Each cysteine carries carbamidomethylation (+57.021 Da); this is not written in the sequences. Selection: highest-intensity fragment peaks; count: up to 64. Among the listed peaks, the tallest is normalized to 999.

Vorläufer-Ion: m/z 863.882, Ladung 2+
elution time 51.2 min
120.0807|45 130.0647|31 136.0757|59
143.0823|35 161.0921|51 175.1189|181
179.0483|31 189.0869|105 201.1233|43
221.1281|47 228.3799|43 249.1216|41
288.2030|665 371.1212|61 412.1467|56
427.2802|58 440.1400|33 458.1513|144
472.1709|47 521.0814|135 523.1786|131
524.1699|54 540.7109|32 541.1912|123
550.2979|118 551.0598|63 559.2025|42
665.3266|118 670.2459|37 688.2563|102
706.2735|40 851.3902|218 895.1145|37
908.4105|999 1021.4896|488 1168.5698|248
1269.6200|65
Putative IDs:
1. STN[Ammonia-loss]GDTFLGGEDFDLR, 0.70
Peak identities:
120.0807|45[imm(F)] 130.0647|31[?] 136.0757|59[?]
143.0823|35[?] 161.0921|51[a2] 175.1189|181[y1]
179.0483|31[?] 189.0869|105[b2] 201.1233|43[?]
221.1281|47[internal TF-28] 228.3799|43[?] 249.1216|41[internal TF]
288.2030|665[y2] 371.1212|61[internal TN[Ammonia-loss]GD] 412.1467|56[?]
427.2802|58[?] 440.1400|33[b5-18] 458.1513|144[b5]
472.1709|47[?] 521.0814|135[?] 523.1786|131[?]
524.1699|54[?] 540.7109|32[?] 541.1912|123[b6-18]
550.2979|118[y4] 551.0598|63[?] 559.2025|42[b6]
665.3266|118[y5] 670.2459|37[?] 688.2563|102[b7-18]
706.2735|40[b7] 851.3902|218[y7] 895.1145|37[?]
908.4105|999[y8] 1021.4896|488[y9] 1168.5698|248[y10]
1269.6200|65[y11]

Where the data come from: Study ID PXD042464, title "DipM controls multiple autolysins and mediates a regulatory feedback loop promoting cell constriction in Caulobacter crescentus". The sample was obtained from Caulobacter vibrioides. Sample conditions: strain: NA1000 derivative; material: cells; extract: anti-FLAG co-immunoprecipitation after formaldehyde crosslinking. Digestion of the proteins employed trypsin. Instrument: Q Exactive Plus (fragmentation by HCD).